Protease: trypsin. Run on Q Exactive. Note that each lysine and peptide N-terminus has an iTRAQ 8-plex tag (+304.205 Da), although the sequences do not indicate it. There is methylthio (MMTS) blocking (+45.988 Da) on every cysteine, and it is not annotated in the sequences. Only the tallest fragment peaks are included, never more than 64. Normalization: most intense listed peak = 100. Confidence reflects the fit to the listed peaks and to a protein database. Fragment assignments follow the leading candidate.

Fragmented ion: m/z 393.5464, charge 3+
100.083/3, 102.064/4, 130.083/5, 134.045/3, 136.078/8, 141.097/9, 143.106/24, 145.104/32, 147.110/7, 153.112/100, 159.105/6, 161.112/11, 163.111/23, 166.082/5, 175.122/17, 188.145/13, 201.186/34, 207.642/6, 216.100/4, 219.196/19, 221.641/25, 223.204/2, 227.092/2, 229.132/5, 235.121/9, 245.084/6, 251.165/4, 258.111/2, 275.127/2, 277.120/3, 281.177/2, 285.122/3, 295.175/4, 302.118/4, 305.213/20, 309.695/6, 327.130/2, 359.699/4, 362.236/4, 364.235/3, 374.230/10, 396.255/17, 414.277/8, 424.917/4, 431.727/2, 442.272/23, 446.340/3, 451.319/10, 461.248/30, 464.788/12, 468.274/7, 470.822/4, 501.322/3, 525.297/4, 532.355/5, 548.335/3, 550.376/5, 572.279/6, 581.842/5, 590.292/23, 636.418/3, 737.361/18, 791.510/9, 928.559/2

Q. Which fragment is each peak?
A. 175.122 y1, 461.248 y5, 590.292 y6, 737.361 y7, 442.272 b1, 221.641 b1 2+, 295.175 b2 2+, 359.699 b3 2+, 431.727 b5 2+, 229.132 y2-NH3, 572.279 y6-H2O, 414.277 a1, 216.100 int(SGA), 305.213 cleaved tag

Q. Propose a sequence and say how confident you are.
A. HFESGAAR - 0.99

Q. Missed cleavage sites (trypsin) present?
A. Zero missed sites.

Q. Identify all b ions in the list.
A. b1, b2, b3 and b5.

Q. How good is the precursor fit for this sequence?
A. Theory gives m/z 393.5455; the error is then +2.3 ppm.

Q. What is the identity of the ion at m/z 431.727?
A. The ion at m/z 431.727 is b5 2+, corresponding to the first 5 residues (HFESG), charge 2+.